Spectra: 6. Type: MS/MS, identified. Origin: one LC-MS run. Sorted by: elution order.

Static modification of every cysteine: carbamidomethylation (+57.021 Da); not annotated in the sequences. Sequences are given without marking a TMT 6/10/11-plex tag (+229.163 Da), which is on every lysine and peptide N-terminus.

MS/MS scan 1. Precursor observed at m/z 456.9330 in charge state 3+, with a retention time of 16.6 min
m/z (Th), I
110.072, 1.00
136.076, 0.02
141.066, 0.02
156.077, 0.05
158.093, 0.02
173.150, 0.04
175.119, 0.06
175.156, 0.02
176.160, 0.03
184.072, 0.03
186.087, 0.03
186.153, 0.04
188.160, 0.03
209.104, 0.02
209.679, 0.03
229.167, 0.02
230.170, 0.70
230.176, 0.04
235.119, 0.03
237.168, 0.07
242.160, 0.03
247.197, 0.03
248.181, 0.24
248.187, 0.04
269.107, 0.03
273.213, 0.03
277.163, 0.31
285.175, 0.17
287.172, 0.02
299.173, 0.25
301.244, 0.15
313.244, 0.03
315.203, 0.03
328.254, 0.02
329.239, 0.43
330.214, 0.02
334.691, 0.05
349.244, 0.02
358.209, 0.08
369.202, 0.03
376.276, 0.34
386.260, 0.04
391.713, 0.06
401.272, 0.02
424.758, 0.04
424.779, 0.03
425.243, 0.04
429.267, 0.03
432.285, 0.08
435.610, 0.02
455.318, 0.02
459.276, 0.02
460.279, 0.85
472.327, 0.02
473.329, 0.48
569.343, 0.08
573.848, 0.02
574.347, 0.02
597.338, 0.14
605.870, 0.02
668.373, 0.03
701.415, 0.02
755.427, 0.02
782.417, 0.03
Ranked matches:
- VMHANNPK, probability 99%
Explained peaks:
imm. H 110.072
internal-AN-CO 158.093
internal-AN 186.087
internal-HA 209.104
intact tag 230.170
y2²⁺ 237.168
internal-MH 269.107
b3²⁺ 299.173
a1 301.244
b1 329.239
b4²⁺ 334.691
y1 376.276
b5²⁺ 391.713
a2 432.285
y2-H2O 455.318
b2 460.279
y2 473.329
a3 569.343
b3 597.338
b4 668.373
y4 701.415
y5-NH3 755.427
b5 782.417

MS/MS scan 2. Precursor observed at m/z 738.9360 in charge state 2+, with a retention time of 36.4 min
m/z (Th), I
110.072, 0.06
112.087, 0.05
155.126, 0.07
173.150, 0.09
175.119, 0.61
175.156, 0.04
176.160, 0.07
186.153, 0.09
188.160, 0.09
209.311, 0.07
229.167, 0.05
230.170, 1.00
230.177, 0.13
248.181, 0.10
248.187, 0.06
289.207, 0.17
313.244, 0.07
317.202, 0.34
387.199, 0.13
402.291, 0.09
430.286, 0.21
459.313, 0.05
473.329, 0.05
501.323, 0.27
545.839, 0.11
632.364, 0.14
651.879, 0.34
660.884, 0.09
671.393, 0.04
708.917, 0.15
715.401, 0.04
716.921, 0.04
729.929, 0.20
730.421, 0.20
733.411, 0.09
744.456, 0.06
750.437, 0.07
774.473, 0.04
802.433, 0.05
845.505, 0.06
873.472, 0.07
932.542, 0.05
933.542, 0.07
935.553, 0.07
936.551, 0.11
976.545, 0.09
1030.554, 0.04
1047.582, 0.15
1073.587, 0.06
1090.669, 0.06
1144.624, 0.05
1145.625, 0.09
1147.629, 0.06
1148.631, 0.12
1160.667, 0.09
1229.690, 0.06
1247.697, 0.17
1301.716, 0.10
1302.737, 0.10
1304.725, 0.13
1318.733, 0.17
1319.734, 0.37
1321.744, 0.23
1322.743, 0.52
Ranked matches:
- SLAMTKPDR, probability 99%
Explained peaks:
imm. R-NH3 112.087
y1 175.119
intact tag 230.170
a1 289.207
b1 317.202
y3 387.199
a2 402.291
b2 430.286
internal-TK 459.313
a3 473.329
b3 501.323
b6²⁺ 545.839
b4 632.364
b8²⁺ 651.879
internal-TKPD 671.393
b5-H2O 715.401
precursor-H2O²⁺ 729.929
precursor-NH3²⁺ 730.421
b5 733.411
y4 744.456
y5 845.505
y6 976.545
y7-NH3 1030.554
y7 1047.582
b6 1090.669
y8 1160.667

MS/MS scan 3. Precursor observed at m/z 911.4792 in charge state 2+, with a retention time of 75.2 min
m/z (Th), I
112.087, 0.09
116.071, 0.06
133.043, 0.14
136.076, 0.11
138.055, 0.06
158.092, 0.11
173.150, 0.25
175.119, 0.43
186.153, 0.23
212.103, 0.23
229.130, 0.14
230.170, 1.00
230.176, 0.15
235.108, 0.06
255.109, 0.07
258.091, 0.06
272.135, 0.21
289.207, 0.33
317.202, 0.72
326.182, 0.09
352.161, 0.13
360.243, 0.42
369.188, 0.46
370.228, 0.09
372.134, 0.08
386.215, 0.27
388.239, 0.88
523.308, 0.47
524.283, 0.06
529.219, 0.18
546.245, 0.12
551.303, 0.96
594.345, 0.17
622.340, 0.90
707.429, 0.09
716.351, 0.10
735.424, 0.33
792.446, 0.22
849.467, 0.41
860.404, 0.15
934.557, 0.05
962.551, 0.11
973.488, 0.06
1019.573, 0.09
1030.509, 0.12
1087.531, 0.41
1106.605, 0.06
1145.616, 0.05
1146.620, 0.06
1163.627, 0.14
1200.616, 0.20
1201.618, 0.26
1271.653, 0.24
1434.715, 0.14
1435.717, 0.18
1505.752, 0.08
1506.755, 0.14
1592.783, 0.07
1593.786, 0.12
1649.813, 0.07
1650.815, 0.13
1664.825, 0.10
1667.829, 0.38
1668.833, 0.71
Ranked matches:
- SAYALGGLGSGICPNR, probability 99%
Explained peaks:
imm. R-NH3 112.087
imm. C(cam) 133.043
imm. Y 136.076
y1-NH3 158.092
y1 175.119
internal-PN 212.103
intact tag 230.170
internal-AY 235.108
internal-CP 258.091
y2-NH3 272.135
a1 289.207
b1 317.202
a2 360.243
y3-NH3 369.188
b2-H2O 370.228
internal-CPN 372.134
y3 386.215
b2 388.239
a3 523.308
y4-NH3 529.219
y4 546.245
b3 551.303
a4 594.345
b4 622.340
a5 707.429
y6 716.351
b5 735.424
b6 792.446
b7 849.467
y8 860.404
a8 934.557
b8 962.551
y9 973.488
b9 1019.573
y10 1030.509
y11 1087.531
b10 1106.605
b11-H2O 1145.616
b11-H2O 13C 1146.620
b11 1163.627
y12 1200.616
y12 13C 1201.618
y13 1271.653
y14 1434.715
y14 13C 1435.717
y15 1505.752
y15 13C 1506.755

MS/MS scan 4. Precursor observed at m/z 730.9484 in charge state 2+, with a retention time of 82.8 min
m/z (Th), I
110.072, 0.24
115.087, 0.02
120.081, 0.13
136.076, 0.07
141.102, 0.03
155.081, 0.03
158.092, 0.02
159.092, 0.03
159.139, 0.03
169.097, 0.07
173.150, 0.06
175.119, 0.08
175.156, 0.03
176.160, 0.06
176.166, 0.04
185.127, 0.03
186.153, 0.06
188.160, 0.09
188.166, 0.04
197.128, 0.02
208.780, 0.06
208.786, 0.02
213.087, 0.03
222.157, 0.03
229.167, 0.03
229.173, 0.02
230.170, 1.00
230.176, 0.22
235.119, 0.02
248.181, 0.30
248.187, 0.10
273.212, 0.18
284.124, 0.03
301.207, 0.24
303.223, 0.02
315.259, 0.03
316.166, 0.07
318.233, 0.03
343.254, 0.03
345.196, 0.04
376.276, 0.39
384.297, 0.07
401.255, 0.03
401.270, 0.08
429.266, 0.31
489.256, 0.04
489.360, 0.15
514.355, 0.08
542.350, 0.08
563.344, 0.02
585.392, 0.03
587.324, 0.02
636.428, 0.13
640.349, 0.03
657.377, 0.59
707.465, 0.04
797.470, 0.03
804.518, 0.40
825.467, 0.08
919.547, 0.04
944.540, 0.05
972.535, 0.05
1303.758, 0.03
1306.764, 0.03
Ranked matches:
- AQLDPAFIK, probability 99%
Explained peaks:
imm. F 120.081
internal-PA-CO 141.102
internal-PA 169.097
internal-DP 213.087
intact tag 230.170
a1 273.212
internal-DPA 284.124
b1 301.207
internal-PAF 316.166
y1 376.276
a2 401.270
b2 429.266
y2 489.360
a3 514.355
b3 542.350
y3 636.428
b4-NH3 640.349
b4 657.377
y4 707.465
a6 797.470
y5 804.518
b6 825.467
y6 919.547
a7 944.540
b7 972.535

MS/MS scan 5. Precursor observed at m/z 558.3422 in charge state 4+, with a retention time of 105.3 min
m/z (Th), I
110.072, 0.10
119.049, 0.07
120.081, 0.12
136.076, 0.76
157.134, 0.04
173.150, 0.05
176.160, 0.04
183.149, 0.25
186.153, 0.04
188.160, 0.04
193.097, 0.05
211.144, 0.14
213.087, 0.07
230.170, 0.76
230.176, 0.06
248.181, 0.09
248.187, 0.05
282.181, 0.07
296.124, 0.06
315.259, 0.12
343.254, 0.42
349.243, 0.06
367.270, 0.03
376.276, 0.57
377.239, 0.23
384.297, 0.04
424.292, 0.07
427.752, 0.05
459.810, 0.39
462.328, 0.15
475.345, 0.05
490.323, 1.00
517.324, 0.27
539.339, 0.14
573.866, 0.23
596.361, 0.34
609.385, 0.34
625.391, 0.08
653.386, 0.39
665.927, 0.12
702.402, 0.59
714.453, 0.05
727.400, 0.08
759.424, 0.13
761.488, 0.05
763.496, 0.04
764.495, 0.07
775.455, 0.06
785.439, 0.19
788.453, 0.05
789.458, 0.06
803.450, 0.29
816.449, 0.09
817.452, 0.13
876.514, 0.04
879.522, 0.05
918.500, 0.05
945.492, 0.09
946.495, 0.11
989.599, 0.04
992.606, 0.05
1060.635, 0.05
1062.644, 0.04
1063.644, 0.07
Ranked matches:
- LFPDTPLALDANKK, probability 99%
Explained peaks:
imm. F 120.081
internal-PL-CO 183.149
internal-PL 211.144
internal-PD 213.087
intact tag 230.170
internal-PLA 282.181
a1 315.259
b1 343.254
y2²⁺ 367.270
y1 376.276
y3²⁺ 424.292
y4²⁺ 459.810
a2 462.328
b2 490.323
y5²⁺ 517.324
y6²⁺ 573.866
y7²⁺ 609.385
y8²⁺ 665.927
b4 702.402
y9²⁺ 714.453
a5 775.455
b5-H2O 785.439
b5 803.450
Apparently also in the isolation window: FLYYEMGYK, charge 3, m/z 557.97; its peaks: y2 539.339, y3 596.361, b3 653.386, y4 727.400, b4 816.449, b5 945.492

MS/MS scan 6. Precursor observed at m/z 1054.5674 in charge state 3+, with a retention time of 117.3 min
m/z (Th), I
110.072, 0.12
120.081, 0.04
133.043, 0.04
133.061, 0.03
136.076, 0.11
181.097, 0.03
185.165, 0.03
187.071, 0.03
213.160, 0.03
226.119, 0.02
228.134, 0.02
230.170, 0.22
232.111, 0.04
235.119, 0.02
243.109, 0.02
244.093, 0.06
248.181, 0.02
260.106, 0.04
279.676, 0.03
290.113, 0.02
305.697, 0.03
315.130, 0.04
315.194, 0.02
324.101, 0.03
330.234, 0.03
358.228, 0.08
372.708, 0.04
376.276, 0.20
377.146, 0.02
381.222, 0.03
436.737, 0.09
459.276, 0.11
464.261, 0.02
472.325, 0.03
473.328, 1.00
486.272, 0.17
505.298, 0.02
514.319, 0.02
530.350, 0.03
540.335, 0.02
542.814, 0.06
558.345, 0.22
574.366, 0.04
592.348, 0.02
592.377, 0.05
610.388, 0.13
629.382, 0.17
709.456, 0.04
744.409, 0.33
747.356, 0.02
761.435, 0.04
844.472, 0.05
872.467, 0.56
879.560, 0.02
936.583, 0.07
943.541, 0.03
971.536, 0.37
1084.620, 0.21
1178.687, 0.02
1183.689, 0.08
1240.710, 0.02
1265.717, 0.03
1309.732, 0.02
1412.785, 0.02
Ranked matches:
- QTVADQVLVGSYCVFSNQGGLVHPK, probability 99%
Explained peaks:
imm. H 110.072
imm. F 120.081
imm. C(cam) 133.043
imm. Y 136.076
internal-VL-CO 185.165
internal-AD 187.071
internal-VL 213.160
internal-QV 228.134
intact tag 230.170
internal-CV-CO 232.111
internal-HP 235.119
internal-NQ 243.109
internal-DQ 244.093
internal-CV 260.106
y3²⁺ 305.697
internal-ADQ 315.130
internal-YC 324.101
a1 330.234
b1 358.228
y1 376.276
b2 459.276
y2 473.328
a3 530.350
b3-H2O 540.335
b3 558.345
y3-H2O 592.377
y3 610.388
b4 629.382
y4 709.456
b5 744.409
a6 844.472
b6 872.467
y6 879.560
y7 936.583
a7 943.541
b7 971.536
b8 1084.620
y9 1178.687
b9 1183.689
b10 1240.710
y10 1265.717
b11-H2O 1309.732
y11 1412.785

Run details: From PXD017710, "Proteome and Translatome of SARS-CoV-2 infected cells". Taxonomy: Homo sapiens. Experimental condition: run type: fraction series; material: cells; fraction: 6. Digestion: trypsin. Fragmentation by HCD; spectra measured on Q Exactive HF.